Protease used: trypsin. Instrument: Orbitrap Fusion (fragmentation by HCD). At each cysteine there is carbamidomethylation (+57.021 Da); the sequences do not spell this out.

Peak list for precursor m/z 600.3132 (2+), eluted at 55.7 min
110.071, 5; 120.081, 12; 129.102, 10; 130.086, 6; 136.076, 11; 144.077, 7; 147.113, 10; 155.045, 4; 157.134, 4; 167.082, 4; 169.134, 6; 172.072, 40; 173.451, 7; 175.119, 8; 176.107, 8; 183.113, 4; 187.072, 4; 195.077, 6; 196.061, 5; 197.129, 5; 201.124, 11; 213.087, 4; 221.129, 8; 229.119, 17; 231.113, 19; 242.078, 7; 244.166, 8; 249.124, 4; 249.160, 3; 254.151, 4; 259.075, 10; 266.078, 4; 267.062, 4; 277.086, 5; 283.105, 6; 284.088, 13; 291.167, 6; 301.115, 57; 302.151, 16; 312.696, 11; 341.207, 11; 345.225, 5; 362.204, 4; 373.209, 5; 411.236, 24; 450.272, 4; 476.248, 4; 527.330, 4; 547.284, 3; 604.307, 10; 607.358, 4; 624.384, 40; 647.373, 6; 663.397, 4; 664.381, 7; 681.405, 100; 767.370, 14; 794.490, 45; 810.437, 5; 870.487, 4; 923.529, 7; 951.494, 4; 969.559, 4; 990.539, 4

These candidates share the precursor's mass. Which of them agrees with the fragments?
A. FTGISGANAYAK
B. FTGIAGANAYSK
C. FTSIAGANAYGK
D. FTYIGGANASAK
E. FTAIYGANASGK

E, i.e. FTAIYGANASGK. The matched b and y ions number 4 for A, 5 for B, 4 for C, 4 for D and 9 for E.

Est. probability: 0.90
Ions assigned:
- imm F, 120.081
- y1-H2O, 129.102
- y1-NH3, 130.086
- imm Y, 136.076
- y1, 147.113
- a2, 221.129
- b2-H2O, 231.113
- b2, 249.124
- y3, 291.167
- b3-H2O, 302.151
- y4, 362.204
- y5, 476.248
- y6, 547.284
- y7, 604.307
- y8, 767.370
- y10, 951.494